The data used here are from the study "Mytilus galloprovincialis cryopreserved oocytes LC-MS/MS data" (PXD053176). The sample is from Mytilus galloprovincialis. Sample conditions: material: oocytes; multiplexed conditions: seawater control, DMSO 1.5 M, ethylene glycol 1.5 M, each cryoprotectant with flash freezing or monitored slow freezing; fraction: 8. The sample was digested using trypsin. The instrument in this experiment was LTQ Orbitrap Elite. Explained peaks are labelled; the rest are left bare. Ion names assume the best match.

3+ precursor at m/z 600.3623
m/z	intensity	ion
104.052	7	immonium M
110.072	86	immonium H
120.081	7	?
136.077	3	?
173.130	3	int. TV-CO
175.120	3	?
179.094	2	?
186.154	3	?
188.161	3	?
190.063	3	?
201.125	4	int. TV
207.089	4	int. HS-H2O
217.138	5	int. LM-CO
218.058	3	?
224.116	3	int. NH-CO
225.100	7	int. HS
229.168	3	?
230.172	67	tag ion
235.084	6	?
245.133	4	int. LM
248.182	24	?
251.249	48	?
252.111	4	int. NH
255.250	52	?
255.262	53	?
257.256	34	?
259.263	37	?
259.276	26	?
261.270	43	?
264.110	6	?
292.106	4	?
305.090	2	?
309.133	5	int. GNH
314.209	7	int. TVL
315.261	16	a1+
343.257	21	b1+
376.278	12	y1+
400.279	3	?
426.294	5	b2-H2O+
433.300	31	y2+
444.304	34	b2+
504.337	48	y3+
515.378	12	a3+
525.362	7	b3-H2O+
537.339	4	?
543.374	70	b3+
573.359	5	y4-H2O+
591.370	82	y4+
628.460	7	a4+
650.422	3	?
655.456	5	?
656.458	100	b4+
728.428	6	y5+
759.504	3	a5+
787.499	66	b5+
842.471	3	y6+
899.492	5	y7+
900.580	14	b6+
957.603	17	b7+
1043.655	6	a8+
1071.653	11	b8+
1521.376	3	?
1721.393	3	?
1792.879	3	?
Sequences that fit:
1) [TMT6plex]-ITVLMIGNHSAGK[TMT6plex] | firm
Modified residues: a TMT 6/10/11-plex tag on the N-terminus and a TMT 6/10/11-plex tag on K13
Chemical formula: C74[13C]8H141N19[15N]2O21S
Monoisotopic mass: 1798.0541 Da
Mass error: +6.1 ppm
Matched intensity: 67%
Source protein: Uncharacterized protein (MGAL_10B082197, A0A8B6H5M0)
Observed mass: 1798.065 Da
Order not shown by the fragments: none